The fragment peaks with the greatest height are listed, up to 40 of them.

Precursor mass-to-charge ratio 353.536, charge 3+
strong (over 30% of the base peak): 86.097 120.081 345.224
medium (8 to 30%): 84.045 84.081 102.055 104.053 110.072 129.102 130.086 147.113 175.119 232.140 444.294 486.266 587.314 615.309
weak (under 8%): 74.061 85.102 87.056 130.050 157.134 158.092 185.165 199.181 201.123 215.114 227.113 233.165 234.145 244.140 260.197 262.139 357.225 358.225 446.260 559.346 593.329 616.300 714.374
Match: SRLEEVLGR (99%)
PTMs: none | Elemental formula: C44H79N15O15 | Theoretical neutral mass: 1057.5880 Da | Explained intensity: 61% | Bond coverage: 7 of 8 | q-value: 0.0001 | Source protein: Myomegalin (PDE4DIP, Q5VU43) | Protein positions: 915-923 | Species: Homo sapiens
Fragment matches: immonium E-H2O 84.045; immonium L/I 86.097; immonium E 102.055; y1-NH3 158.092; y1 175.119; y2-NH3 215.114; b2-NH3 227.113; y2 232.140; b2 244.140; y3 345.224; b3 357.225; y4 444.294; b4 486.266; a5 587.314; b5 615.309; b6 714.374

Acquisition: Species in the dataset: Homo sapiens and Mus musculus. Enzyme: trypsin. Instrument for these spectra: Q Exactive.